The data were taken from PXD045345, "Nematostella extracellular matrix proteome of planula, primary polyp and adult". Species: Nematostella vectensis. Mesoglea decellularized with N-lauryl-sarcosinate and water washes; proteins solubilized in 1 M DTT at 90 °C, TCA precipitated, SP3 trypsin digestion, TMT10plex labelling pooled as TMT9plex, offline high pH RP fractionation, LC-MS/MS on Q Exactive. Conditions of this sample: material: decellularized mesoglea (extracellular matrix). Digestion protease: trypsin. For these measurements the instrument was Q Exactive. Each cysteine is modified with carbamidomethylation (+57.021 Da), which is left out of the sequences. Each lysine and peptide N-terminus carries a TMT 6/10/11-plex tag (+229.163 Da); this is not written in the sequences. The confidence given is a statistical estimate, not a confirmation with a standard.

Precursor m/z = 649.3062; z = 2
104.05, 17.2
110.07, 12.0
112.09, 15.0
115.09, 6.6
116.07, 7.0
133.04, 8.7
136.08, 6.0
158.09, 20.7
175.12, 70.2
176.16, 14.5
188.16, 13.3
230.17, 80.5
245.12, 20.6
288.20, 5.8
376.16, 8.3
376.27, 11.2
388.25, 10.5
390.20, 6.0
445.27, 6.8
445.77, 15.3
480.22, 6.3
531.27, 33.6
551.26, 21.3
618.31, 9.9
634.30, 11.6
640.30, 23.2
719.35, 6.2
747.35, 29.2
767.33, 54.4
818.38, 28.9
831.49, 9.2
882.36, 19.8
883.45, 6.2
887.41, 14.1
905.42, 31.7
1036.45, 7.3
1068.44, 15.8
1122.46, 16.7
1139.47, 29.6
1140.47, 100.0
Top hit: WDSEASMSR
Est. probability: 99%
Precursor error: +0.5 ppm | Explained intensity: 64% | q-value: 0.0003 | Precursor neutral mass: 1296.598 Da
Annotation: {"y1": 175.12, "y4": 480.22, "y5": 551.26, "y7": 767.33, "y8": 882.36, "b2": 531.27, "b3": 618.31, "b4": 747.35, "b5": 818.38, "b6": 905.42, "b7": 1036.45, "y1-NH3": 158.09, "y2-NH3": 245.12, "y3-NH3": 376.16, "b6-H2O": 887.41, "a1": 388.25, "a4": 719.35, "precursor-H2O++": 640.30, "imm. M": 104.05, "imm. R-NH3": 112.09, "cleaved tag": 230.17}